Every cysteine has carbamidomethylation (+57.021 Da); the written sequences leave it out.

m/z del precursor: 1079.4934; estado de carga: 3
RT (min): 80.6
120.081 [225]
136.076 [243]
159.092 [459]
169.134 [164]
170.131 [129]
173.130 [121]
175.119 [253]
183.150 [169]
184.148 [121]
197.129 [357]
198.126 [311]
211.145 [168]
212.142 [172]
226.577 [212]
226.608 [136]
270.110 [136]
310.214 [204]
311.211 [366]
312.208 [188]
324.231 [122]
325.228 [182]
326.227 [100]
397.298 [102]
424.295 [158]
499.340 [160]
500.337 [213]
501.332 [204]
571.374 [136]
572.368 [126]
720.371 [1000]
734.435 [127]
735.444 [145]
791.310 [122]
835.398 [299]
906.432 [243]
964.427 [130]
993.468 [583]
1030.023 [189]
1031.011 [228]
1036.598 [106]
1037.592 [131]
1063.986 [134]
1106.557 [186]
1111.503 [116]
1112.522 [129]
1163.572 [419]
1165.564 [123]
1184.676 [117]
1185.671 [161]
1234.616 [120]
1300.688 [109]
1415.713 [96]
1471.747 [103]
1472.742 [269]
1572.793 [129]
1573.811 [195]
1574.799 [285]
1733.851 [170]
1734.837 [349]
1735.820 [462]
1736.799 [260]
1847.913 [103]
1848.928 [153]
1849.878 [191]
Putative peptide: ESPSYLTGEFPGDYGWDTAGLSADPETFAR (confidence 0.90)
Elemental formula: C145H202N34O51; Calculated mass: 3235.4258 Da; Cleavage: one end was not made by the enzyme
Peak annotations: 175.12 y1, 720.37 y6, 906.43 y8, 993.47 y9, 1106.56 y10, 1163.57 y11, 1234.62 y12, 835.40 b8, 964.43 b9, 1111.50 b10, 270.11 internal PGD, 120.08 immonium F, 136.08 immonium Y, 159.09 immonium W

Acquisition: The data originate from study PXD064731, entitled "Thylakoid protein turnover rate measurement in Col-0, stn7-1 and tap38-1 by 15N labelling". The material is from Arabidopsis thaliana. Conditions of this sample: strain: Col-0; genotype: wild type; treatment: 15N metabolic labelling. The protease here was trypsin. Instrument = Orbitrap Exploris 240; fragmentation = HCD.